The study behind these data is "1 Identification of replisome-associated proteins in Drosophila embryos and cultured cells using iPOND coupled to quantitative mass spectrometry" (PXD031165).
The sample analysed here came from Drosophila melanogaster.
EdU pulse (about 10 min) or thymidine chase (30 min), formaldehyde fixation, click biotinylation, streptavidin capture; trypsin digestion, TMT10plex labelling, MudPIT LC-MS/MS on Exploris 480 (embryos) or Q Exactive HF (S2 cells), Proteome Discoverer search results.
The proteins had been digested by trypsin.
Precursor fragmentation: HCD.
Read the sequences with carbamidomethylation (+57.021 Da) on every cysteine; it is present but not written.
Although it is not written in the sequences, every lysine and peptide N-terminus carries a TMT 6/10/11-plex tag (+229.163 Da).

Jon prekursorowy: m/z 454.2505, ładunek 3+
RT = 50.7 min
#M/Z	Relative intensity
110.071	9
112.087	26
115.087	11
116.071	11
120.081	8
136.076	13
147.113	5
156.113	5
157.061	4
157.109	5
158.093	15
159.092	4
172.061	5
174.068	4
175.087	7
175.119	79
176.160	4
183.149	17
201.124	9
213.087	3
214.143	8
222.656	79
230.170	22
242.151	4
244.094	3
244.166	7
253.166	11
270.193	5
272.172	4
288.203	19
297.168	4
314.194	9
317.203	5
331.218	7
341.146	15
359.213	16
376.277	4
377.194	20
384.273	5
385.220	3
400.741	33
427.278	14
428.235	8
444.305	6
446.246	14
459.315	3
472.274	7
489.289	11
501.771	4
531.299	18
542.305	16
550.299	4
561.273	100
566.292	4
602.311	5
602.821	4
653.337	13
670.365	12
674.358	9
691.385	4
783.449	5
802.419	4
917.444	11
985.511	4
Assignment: ESDLQDLRR [99%]
PTMs: only the fixed ones; Precursor mass error: -0.9 ppm; Measured neutral mass: 1359.730 Da; Residues whose order the peaks leave open: none
Explained peaks:
- 175.119: y(1)+
- 331.218: y(2)+
- 444.305: y(3)+
- 222.656: y(3)++
- 400.741: y(6)++
- 501.771: y(8)++
- 359.213: b(1)+
- 446.246: b(2)+
- 561.273: b(3)+
- 674.358: b(4)+
- 802.419: b(5)+
- 917.444: b(6)+
- 157.109: y(1)-H2O+
- 158.093: y(1)-NH3+
- 314.194: y(2)-NH3+
- 427.278: y(3)-NH3+
- 214.143: y(3)-NH3++
- 542.305: y(4)-NH3+
- 670.365: y(5)-NH3+
- 783.449: y(6)-NH3+
- 985.511: y(8)-NH3+
- 428.235: b(2)-H2O+
- 242.151: int. LQ
- 244.094: int. QD
- 270.193: int. LR
- 385.220: int. DLR
- 112.087: Imm-R-NH3
- 230.170: intact tag